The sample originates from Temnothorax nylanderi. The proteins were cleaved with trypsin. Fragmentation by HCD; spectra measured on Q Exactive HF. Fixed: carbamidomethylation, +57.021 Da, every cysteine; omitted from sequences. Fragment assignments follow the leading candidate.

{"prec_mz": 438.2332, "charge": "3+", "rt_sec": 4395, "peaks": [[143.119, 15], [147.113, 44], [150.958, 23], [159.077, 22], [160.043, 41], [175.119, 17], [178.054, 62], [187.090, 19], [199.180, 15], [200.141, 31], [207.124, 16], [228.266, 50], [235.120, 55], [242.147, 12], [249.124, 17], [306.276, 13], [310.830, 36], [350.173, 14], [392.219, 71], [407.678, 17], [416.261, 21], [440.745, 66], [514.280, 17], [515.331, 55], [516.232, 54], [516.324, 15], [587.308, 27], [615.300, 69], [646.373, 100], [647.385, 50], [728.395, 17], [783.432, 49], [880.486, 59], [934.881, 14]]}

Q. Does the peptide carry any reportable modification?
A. No, none.

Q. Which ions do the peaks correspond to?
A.
* 646.373 = y6
* 392.219 = y7++
* 440.745 = y8++
* 880.486 = y8
* 515.331 = y5
* 783.432 = y7
* 416.261 = y4
* 175.119 = y1
* 514.280 = y9++

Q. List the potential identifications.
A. VGEFPHMVALGR
Confidence: very high

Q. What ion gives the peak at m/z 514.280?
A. The peak at m/z 514.280 comes from y9++, that is, the last 9 residues (FPHMVALGR), charge 2+.

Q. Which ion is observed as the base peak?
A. The annotation at m/z 646.373 is y6, which stands for the last 6 residues (MVALGR), charge 1+.